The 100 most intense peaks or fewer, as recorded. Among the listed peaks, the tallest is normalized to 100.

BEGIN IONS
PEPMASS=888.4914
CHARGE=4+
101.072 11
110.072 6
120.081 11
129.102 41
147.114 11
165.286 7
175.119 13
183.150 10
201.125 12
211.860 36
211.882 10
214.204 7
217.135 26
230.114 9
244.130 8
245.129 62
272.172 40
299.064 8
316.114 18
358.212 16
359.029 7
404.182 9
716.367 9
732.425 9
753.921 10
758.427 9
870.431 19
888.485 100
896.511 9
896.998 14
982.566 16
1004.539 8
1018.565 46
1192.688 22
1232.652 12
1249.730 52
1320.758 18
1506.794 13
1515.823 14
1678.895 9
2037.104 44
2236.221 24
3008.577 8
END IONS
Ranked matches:
* AKKDLSGVSSTQISLPFITAGEAGPLHLELTLTR - 90%
Molecular formula: C158H264N42O50
Mass error: -1.2 ppm
Share of listed intensity explained: 37%
Cleavages seen: 11 of 33
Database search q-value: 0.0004
Protein: Chaperone protein DnaK (dnaK, P17820)
Organism: Bacillus subtilis
Residues the ladder does not order: A1-I13, S14-L15, P16-F17, T19-A20, G21-E22, P25-L26, H27-L28, E29-T33
Labelled peaks: [(175.12, "y1"), (732.43, "y6"), (982.57, "y8"), (1192.69, "y10"), (1249.73, "y11"), (1320.76, "y12"), (753.92, "y14 2+"), (1678.90, "y16"), (896.51, "y17 2+"), (1018.57, "y19 2+"), (2236.22, "y21"), (1515.82, "b15"), (758.43, "b15 2+"), (230.11, "int. TAG"), (244.13, "int. SGV"), (358.21, "int. LPF"), (101.07, "immonium Q"), (110.07, "immonium H"), (120.08, "immonium F")]

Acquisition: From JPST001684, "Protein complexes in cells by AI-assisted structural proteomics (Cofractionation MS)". Source organism: Bacillus subtilis subsp. subtilis str. 168. Conditions of this sample: strain: 168. The peptides come from proteins digested with trypsin. Measurements were performed with Q Exactive as the instrument.